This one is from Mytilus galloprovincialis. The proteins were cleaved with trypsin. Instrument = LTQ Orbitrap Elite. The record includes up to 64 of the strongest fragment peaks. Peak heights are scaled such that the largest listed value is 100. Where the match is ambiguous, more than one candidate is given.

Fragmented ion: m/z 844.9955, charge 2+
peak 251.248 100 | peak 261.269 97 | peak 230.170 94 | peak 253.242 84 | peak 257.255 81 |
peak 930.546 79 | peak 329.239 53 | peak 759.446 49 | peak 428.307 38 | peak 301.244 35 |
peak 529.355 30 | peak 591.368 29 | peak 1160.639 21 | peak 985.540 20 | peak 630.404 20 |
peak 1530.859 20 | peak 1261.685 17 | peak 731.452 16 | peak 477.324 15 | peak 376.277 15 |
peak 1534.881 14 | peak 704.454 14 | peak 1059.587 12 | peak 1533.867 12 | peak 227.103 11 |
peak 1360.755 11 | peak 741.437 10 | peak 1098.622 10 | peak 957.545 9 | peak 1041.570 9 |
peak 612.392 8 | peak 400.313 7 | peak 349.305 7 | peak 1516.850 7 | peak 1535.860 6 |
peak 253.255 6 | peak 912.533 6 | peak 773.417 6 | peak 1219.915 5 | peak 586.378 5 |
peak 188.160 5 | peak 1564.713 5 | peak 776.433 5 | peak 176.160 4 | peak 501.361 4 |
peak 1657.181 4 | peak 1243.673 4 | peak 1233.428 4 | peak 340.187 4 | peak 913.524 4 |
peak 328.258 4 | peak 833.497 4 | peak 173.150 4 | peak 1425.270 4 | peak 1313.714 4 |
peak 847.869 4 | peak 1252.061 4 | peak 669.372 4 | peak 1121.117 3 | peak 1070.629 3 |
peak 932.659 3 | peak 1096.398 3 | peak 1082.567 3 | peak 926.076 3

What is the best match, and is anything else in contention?
1. (+229.16)-VVTTEPEINTK(+229.16) (very strong, 99%)

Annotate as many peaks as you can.
230.17 whole tag; 930.55 y6; 329.24 b1; 759.45 b5; 428.31 b2; 301.24 a1; 529.36 b3; 591.37 y3; 1160.64 y8; 985.54 b7; 630.40 b4; 1261.69 y9; 731.45 a5; 477.32 y2; 376.28 y1; 704.45 y4; 1059.59 y7; 227.10 internal-EP; 1360.76 y10; 741.44 b5-H2O; 1098.62 b8; 957.55 a7; 1041.57 y7-H2O; 612.39 b4-H2O; 400.31 a2; 912.53 y6-H2O; 501.36 a3; 1243.67 y9-H2O; 340.19 internal-PEI; 913.52 y6-NH3; 833.50 y5; 1313.71 b10; 1070.63 a8

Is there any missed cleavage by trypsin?
No missed cleavages.

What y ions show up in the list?
y1, y2, y3, y4, y5, y6, y7, y8, y9 and y10.